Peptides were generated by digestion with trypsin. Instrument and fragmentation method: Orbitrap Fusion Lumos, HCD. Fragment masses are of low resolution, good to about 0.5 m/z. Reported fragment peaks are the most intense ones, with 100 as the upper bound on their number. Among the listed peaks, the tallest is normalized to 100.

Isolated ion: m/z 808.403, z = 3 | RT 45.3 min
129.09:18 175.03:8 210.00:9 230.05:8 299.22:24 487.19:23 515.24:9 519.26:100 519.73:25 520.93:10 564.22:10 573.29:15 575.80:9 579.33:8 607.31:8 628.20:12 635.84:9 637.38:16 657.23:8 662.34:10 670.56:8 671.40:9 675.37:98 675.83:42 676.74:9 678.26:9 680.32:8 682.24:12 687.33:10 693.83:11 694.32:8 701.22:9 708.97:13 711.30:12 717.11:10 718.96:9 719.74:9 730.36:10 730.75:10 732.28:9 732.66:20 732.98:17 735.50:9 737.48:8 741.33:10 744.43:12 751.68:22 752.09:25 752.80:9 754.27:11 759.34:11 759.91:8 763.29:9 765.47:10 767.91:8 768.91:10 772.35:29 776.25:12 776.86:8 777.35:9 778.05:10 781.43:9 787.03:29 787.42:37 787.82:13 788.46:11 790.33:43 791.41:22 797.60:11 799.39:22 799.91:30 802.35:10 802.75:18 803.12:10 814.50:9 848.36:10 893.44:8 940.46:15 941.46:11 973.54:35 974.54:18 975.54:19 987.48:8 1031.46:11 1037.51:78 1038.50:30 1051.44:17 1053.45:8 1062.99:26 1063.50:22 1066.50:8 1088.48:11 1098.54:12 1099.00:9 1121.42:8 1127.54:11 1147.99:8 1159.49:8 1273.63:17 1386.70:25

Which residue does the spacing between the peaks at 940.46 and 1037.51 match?
The gap is 97.05, which matches proline (P), residue mass 97.05.

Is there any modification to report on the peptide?
Yes. Modification entry: oxidation on M16.

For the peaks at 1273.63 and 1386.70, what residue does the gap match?
Measured gap 113.07 versus residue mass 113.08: a match to leucine or isoleucine (L/I).

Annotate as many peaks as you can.
175.03: y1+ +R; 940.46: y7+; 1037.51: y8+ +P; 519.26: y8++; 718.96: y12++; 893.44: y15++ +DSF; 1062.99: y18++ +PQN; 1098.54: y19++ +A; 1147.99: y20++ +V; 299.22: b3+ +KVA; 987.48: b9+; 573.29: b11++ +GT; 1273.63: b12+ +Q; 637.38: b12++; 1386.70: b13+ +L; 693.83: b13++; 759.91: y20-H2O+++; 802.75: p-H2O+++; 941.46: y7+ 13C; 1038.50: y8+ 13C

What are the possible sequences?
KVAPQNDSFGTQLPPM(+15.99)HQQQR 0.99